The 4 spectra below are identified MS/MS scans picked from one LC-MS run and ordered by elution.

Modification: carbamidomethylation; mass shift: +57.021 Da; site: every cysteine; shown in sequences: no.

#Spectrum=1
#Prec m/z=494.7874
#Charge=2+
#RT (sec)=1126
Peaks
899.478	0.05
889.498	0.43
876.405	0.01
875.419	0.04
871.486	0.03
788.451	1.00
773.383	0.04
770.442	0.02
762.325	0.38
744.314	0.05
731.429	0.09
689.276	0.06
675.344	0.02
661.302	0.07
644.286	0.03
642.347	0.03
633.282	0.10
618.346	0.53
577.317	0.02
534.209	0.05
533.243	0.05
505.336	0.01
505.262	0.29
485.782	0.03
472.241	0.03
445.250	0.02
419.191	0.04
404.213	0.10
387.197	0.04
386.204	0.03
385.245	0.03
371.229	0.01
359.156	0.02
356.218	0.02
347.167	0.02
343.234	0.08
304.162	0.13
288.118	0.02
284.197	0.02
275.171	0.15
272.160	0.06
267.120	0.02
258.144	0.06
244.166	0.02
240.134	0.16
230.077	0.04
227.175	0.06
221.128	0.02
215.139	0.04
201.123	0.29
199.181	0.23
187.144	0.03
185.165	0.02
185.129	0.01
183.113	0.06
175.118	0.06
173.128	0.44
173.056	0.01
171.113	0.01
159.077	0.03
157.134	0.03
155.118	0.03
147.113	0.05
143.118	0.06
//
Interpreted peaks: 147.113 [y(1) +K], 275.171 [y(3) +GA], 404.213 [y(4) +Q[Deamidated]], 505.262 [y(5) +T], 618.346 [y(6) +I], 731.429 [y(7) +I], 788.451 [y(8) +G], 889.498 [y(9) +T], 445.250 [y(9)²⁺], 201.123 [b(2) +VT], 258.144 [b(3) +G], 371.229 [b(4) +I], 386.204 [y(4)-H2O], 770.442 [y(8)-H2O], 871.486 [y(9)-H2O], 183.113 [b(2)-H2O], 240.134 [b(3)-H2O], 173.128 [a(2)], 343.234 [a(4)], 485.782 [parent-H2O²⁺], 143.118 [int. GI-CO], 159.077 [int. TG], 171.113 [int. GI], 187.144 [int. IT-CO], 199.181 [int. II-CO], 215.139 [int. IT], 227.175 [int. II], 272.160 [int. TGI], 284.197 [int. GII], 288.118 [int. TQ[Deamidated]G], 359.156 [int. TQ[Deamidated]GA], 385.245 [int. TGII]
Potential peptides:
#1 VTGIITQ[Deamidated]GAK (prob. 99%)
PTMs: deamidation on Q7
Formula: C43H77N11O15
Share of listed intensity explained: 74%
Protein's organism: Homo sapiens

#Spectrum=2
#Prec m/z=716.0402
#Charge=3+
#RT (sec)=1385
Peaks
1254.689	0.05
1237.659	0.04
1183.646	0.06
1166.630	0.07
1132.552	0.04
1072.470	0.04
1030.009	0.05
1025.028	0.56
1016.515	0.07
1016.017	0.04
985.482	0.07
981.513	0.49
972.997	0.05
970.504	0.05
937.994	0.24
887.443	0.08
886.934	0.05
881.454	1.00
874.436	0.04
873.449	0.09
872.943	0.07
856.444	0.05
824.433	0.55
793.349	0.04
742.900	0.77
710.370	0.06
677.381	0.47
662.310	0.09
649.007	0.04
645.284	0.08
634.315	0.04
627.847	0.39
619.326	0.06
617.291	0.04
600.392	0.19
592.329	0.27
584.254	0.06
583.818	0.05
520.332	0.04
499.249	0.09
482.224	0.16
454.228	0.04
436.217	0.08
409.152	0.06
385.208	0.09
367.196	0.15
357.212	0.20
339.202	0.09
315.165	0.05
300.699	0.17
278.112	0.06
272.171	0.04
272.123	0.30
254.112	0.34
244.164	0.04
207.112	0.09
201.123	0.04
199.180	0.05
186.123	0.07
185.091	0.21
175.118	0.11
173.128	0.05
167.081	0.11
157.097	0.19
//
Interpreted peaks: 175.118 [y(1) +R], 600.392 [y(5)], 300.699 [y(5)²⁺], 1183.646 [y(11)], 592.329 [y(11)²⁺], 1254.689 [y(12) +A], 627.847 [y(12)²⁺], 677.381 [y(13)²⁺ +V], 742.900 [y(14)²⁺ +M], 824.433 [y(15)²⁺ +Y], 881.454 [y(16)²⁺ +N], 937.994 [y(17)²⁺ +I], 981.513 [y(18)²⁺ +S], 1025.028 [y(19)²⁺ +S], 185.091 [b(2) +PS], 272.123 [b(3) +S], 385.208 [b(4) +I], 499.249 [b(5) +N], 662.310 [b(6) +Y], 793.349 [b(7) +M], 970.504 [y(9)-NH3], 1166.630 [y(11)-NH3], 583.818 [y(11)-NH3²⁺], 1237.659 [y(12)-NH3], 872.943 [y(16)-NH3²⁺], 972.997 [y(18)-NH3²⁺], 1016.017 [y(19)-H2O²⁺], 1016.515 [y(19)-NH3²⁺], 167.081 [b(2)-H2O], 254.112 [b(3)-H2O], 367.196 [b(4)-H2O], 482.224 [b(5)-NH3], 645.284 [b(6)-NH3], 157.097 [a(2)], 357.212 [a(4)], 634.315 [a(6)], 173.128 [int. SI-CO], 201.123 [int. SI], 278.112 [int. NY], 315.165 [int. SIN], 409.152 [int. NYM], 873.449 [y(16)-NH3²⁺ iso1]
Potential peptides:
#1 PSSINYMVAPVTGNDVGIRR (prob. 99%)
PTMs: none
Formula: C92H152N28O29S
Share of listed intensity explained: 87%
Protein's organism: Homo sapiens

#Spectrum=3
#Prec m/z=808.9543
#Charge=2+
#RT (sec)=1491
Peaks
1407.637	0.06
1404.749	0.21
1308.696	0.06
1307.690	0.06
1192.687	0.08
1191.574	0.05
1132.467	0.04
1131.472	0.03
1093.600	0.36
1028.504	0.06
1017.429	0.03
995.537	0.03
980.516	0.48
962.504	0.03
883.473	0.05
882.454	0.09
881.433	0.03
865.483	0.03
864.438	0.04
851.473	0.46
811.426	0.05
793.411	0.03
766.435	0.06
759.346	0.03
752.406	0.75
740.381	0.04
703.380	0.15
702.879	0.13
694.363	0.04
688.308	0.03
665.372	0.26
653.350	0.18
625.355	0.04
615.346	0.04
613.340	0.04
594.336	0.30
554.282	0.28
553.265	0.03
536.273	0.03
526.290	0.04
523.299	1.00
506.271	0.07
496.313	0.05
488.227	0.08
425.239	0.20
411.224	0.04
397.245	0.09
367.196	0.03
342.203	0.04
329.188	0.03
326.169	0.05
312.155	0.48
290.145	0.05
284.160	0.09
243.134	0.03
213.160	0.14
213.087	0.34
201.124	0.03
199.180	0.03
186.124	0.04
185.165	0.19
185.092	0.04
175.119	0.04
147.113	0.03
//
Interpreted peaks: 175.119 [y(1) +R], 523.299 [y(5)], 594.336 [y(6) +A], 665.372 [y(7) +A], 752.406 [y(8) +S], 851.473 [y(9) +V], 980.516 [y(10) +Q[Deamidated]], 1093.600 [y(11) +L], 1307.690 [y(13) +DV], 1404.749 [y(14) +P], 702.879 [y(14)²⁺], 213.160 [b(2) +VL], 425.239 [b(4) +PD], 766.435 [b(7) +VLQ[Deamidated]], 506.271 [y(5)-NH3], 962.504 [y(10)-H2O], 694.363 [y(14)-NH3²⁺], 185.165 [a(2)], 397.245 [a(4)], 185.092 [int. PD-CO], 213.087 [int. PD], 243.134 [int. LQ[Deamidated]], 312.155 [int. PDV], 326.169 [int. LPD], 342.203 [int. VLQ[Deamidated]], 554.282 [int. PDVLQ[Deamidated]], 653.350 [int. PDVLQ[Deamidated]V], 703.380 [y(14)²⁺ iso1], 1308.696 [y(13) iso1]
Potential peptides:
#1 VLPDVLQ[Deamidated]VSAAPPGPR (prob. 99%)
PTMs: deamidation on Q7
Formula: C73H121N19O22
Share of listed intensity explained: 81%
Protein's organism: Homo sapiens

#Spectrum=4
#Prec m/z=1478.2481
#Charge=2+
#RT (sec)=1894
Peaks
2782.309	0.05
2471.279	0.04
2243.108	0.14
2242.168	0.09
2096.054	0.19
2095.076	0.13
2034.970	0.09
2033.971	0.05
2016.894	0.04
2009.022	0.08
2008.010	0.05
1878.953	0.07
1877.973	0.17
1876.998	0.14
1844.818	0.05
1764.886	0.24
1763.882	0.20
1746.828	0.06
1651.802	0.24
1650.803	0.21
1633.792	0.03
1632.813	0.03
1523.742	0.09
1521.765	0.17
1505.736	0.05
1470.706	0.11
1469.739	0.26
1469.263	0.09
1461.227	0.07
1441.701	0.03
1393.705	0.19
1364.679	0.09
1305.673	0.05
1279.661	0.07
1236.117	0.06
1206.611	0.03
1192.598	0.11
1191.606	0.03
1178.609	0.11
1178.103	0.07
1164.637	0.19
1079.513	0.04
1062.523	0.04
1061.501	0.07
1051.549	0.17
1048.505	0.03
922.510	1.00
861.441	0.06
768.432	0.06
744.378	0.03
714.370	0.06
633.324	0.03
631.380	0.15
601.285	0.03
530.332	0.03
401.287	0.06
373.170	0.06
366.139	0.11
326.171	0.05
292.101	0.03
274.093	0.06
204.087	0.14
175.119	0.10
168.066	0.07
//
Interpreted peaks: 175.119 [y(1) +R], 401.287 [y(3) +LL], 530.332 [y(4) +E], 631.380 [y(5) +T], 768.432 [y(6) +H], 922.510 [y(8) +PG], 1051.549 [y(9) +E], 1164.637 [y(10) +L], 1279.661 [y(11) +D], 1393.705 [y(12) +N], 1521.765 [y(13) +Q], 1650.803 [y(14) +E], 1763.882 [y(15) +L], 1876.998 [y(16) +L], 2008.010 [y(17) +M], 2095.076 [y(18) +S], 1178.103 [y(20)²⁺ +LF], 373.170 [b(4)], 601.285 [b(6) +LD], 714.370 [b(7) +L], 861.441 [b(8) +F], 1079.513 [b(10) +SM], 1192.598 [b(11) +L], 1305.673 [b(12) +L], 2033.971 [b(18)], 1632.813 [y(14)-H2O], 1633.792 [y(14)-NH3], 1061.501 [b(10)-H2O], 1469.263 [parent-H2O²⁺], 1469.739 [parent-NH3²⁺], 1178.609 [y(20)²⁺ iso1], 1651.802 [y(14) iso1], 1764.886 [y(15) iso1], 2009.022 [y(17) iso1], 2034.970 [b(18) iso1]
Potential peptides:
#1 VQ[Deamidated]SGLDLFSMLLEQNDLEPGHTELLR (prob. 99%)
PTMs: deamidation on Q2
Formula: C129H207N33O44S
Share of listed intensity explained: 70%
Protein's organism: Homo sapiens

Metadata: Source organism: Homo sapiens. Recorded for this sample: strain: HEK293T; material: virus-like particles; genotype: GAG-FADD bait. Protease used: trypsin. Note that fragmentation was by HCD.